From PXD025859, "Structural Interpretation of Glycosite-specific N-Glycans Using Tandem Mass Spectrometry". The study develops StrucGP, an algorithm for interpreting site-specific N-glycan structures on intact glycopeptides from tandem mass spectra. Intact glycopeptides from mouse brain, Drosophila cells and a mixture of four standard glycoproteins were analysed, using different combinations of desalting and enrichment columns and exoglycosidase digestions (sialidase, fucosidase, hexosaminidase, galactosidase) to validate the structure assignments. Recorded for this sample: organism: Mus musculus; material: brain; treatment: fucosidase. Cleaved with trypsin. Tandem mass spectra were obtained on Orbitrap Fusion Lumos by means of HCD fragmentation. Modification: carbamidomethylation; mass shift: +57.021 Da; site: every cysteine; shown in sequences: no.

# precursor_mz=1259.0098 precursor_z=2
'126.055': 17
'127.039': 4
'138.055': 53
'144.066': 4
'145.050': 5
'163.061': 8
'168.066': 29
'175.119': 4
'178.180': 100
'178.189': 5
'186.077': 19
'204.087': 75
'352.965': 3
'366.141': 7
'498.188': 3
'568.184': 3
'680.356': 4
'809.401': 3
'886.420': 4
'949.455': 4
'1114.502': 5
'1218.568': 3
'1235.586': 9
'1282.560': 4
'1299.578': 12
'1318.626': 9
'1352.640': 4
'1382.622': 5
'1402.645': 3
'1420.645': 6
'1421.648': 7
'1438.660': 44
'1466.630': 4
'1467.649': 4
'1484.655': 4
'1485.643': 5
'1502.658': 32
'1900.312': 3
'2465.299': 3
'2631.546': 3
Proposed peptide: N(HexNAc2Hex5)ATGM(ox)EVGWYR isolated at M+1 (confidence 90%)
Modified residues: an N-glycan of composition HexNAc2Hex5 on N1 and oxidation on M5; Chemical formula: C102H158N18O53S; Explained intensity: 48%; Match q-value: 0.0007; Measured neutral mass: 2516.005 Da (M+1 peak); Residues the ladder does not order: N1-A2, T3-M5, V7-Y10
Peak labels: {"HexNAc fragment oxonium": 138.055, "HexNAc fragment oxonium": 144.066, "HexNAc-2H2O oxonium": 168.066, "y1": 175.119, "HexNAc-H2O oxonium": 186.077, "HexNAc oxonium": 204.087, "HexHexNAc oxonium": 366.141, "y5": 680.356, "y6": 809.401, "y8-CH4SO": 949.455, "y9": 1114.502, "Y0": 1299.578, "Y1": 1502.658}